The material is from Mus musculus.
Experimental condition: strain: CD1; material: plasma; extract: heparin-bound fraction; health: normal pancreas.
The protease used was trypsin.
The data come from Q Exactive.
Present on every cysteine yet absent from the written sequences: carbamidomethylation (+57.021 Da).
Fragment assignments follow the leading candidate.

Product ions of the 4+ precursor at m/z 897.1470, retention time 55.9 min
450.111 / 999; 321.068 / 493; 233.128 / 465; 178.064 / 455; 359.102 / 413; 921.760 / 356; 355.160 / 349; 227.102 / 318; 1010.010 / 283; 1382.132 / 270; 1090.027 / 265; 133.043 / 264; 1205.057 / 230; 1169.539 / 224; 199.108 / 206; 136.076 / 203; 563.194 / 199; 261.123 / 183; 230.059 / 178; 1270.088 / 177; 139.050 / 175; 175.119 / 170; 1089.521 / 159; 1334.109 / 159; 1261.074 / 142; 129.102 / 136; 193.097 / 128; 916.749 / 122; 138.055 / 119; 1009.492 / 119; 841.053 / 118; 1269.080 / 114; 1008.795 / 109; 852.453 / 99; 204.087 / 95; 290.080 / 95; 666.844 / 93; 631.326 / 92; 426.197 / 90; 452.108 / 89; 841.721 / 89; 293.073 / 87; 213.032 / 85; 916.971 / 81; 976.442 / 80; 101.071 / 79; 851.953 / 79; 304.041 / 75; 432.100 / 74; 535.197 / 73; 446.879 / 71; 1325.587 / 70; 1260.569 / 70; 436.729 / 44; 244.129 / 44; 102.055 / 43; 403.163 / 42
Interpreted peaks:
- 175.119: y1
- 436.729: y7^2+
- 631.326: y10^2+
- 666.844: y11^2+
- 851.953: y14^2+
- 1089.521: y18^2+
- 1169.539: y19^2+
- 1205.057: y20^2+
- 1269.080: y21^2+
- 1382.132: y23^2+
- 921.760: y23^3+
- 321.068: b2
- 450.111: b3
- 563.194: b4
- 1260.569: y21-NH3^2+
- 432.100: b3-H2O
- 133.043: a1
- 293.073: a2
- 535.197: a4
- 199.108: internal-PE-CO
- 227.102: internal-PE
- 233.128: internal-PY-CO
- 261.123: internal-PY
- 290.080: internal-CE
- 355.160: internal-PEQ
- 403.163: internal-CEL
- 426.197: internal-PEQA
- 101.071: Q immonium
- 102.055: E immonium
- 136.076: Y immonium
- 852.453: y14^2+ iso1
- 1090.027: y18^2+ iso1
- 1261.074: y21-NH3^2+ iso1
Ranking:
1. CCELPYPEQACCGEEEKLAFIENLCGPRR: 0.99
Theoretical neutral mass: 3584.5615 Da
Precursor error: -0.7 ppm
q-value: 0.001
Residues whose order the peaks leave open: P5-Y6, P7-E8, C12-E15, E16-L18, F20-E22, N23-R28